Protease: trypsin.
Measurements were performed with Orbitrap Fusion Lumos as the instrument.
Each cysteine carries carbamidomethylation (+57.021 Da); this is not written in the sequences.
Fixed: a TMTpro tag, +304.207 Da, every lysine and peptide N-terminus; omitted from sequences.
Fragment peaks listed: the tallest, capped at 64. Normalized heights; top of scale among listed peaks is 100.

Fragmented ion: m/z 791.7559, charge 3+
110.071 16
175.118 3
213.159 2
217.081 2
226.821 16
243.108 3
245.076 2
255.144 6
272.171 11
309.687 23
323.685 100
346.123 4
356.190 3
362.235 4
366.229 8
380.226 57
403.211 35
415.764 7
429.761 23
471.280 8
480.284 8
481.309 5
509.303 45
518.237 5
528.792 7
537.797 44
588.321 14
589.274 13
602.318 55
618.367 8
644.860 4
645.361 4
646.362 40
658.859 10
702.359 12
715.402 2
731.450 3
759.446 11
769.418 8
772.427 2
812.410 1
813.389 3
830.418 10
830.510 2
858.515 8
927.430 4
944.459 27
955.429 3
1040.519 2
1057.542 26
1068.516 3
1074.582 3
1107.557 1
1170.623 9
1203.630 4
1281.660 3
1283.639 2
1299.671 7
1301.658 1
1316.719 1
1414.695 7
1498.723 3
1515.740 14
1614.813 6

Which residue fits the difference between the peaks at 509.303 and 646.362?
Gap: 137.059 | Match: histidine (H) | Residue mass: 137.059

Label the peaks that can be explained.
{"175.12": "y1 +R", "272.17": "y2 +P", "403.21": "y3 +M", "518.24": "y4 +D", "589.27": "y5 +A", "702.36": "y6 +L", "830.42": "y7 +Q", "944.46": "y8 +N", "1057.54": "y9 +L", "1170.62": "y10 +I", "1299.67": "y11 +E", "1414.70": "y12 +D", "1515.74": "y13 +T", "1614.81": "y14 +V", "362.24": "b1 +G", "509.30": "b2 +F", "646.36": "b3 +H", "323.69": "b3(2+)", "759.45": "b4 +L", "380.23": "b4(2+)", "858.52": "b5 +V", "429.76": "b5(2+)", "480.28": "b6(2+) +T", "1074.58": "b7 +D", "537.80": "b7(2+)", "1203.63": "b8 +E", "602.32": "b8(2+)", "1316.72": "b9 +I", "658.86": "b9(2+)", "715.40": "b10(2+) +L", "772.43": "b11(2+) +N", "255.14": "y2-17", "812.41": "y7-18", "813.39": "y7-17", "927.43": "y8-17", "1040.52": "y9-17", "1281.66": "y11-18", "1498.72": "y13-17", "471.28": "b6-18(2+)", "528.79": "b7-18(2+)", "481.31": "a2", "618.37": "a3", "731.45": "a4", "213.16": "internal LV", "217.08": "internal TD", "243.11": "internal NQ", "245.08": "internal DE", "346.12": "internal TDE", "356.19": "internal LNQ", "110.07": "H immonium"}

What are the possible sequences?
#1 GFHLVTDEILNQLADMPR	firm